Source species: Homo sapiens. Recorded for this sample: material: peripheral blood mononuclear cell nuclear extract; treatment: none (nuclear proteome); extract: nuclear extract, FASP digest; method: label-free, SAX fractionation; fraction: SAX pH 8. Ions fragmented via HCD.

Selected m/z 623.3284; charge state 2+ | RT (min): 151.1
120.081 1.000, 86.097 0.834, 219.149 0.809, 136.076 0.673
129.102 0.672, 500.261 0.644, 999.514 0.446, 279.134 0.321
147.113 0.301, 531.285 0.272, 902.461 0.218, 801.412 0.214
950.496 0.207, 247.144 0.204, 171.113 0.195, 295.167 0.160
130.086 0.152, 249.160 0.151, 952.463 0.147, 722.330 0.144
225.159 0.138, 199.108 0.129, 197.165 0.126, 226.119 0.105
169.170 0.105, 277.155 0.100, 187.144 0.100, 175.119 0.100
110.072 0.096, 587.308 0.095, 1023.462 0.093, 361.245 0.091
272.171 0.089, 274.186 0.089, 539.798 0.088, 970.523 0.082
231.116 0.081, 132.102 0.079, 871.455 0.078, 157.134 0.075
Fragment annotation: y1 (147.113), y3 (361.245), y6 (801.412), y7 (902.461), y8 (999.514), y8++ (500.261), b2 (247.144), y1-H2O (129.102), y1-NH3 (130.086), a2 (219.149), internal-PT-CO (171.113), internal-PT (199.108), imm. L/I (86.097), imm. F (120.081), imm. Y (136.076)
Top candidate: FVPTNYYTLK
Probability correct: 99%
PTMs: none
Formula: C61H88N12O16
Monoisotopic mass: 1244.6441 Da
Precursor mass error: -1.5 ppm
Cleavages seen: 5 of 9
Protein: Aminomethyltransferase, mitochondrial (AMT, P48728)
Residues the ladder does not order: F1-V2, N5-Y7, T8-L9